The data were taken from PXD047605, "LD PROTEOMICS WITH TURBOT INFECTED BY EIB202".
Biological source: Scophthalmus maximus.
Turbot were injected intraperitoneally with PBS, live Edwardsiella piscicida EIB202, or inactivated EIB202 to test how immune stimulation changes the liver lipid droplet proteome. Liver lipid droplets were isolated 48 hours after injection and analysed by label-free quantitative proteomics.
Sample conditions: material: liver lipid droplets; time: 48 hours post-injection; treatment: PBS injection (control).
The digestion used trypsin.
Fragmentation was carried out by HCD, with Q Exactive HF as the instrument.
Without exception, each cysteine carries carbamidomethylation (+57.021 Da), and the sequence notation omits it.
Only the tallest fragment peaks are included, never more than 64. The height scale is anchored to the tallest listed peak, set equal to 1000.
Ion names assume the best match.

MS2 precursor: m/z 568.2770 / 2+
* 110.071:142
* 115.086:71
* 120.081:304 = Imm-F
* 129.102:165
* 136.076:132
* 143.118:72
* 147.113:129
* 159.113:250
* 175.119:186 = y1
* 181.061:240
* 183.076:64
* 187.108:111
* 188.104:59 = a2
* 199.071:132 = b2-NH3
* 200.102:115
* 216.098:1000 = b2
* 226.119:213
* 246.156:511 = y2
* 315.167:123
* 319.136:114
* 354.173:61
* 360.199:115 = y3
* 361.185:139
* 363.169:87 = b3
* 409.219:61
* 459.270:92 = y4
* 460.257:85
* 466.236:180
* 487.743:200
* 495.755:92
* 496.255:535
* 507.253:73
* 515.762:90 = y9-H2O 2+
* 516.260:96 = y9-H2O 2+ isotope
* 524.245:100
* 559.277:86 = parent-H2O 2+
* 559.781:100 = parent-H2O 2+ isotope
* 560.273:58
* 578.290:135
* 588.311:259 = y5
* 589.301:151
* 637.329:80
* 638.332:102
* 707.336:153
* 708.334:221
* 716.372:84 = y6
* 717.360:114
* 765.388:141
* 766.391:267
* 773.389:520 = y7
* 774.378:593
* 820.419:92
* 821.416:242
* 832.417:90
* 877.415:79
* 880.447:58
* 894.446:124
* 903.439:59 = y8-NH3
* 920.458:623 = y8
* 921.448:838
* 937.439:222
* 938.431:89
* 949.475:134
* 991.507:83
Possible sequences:
1) SQFGQEVNAR, 0.99
Modifications: none | Elemental formula: C47H74N16O17 | Monoisotopic mass: 1134.5418 Da | Share of listed intensity explained: 37% | Cleavages seen: 8 of 9 | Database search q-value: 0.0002 | Source protein: Putative apolipoprotein A-IV-like (LOC118312721, A0A2U9AXK0) | Species: Scophthalmus maximus | Stretches of unproven order: S1-Q2
Probably mixed in: SVQLEASTSGR (2+), giving 187.108 b2, 315.167 b3, 507.253 y5, 578.290 y6, 707.336 y7, 820.419 y8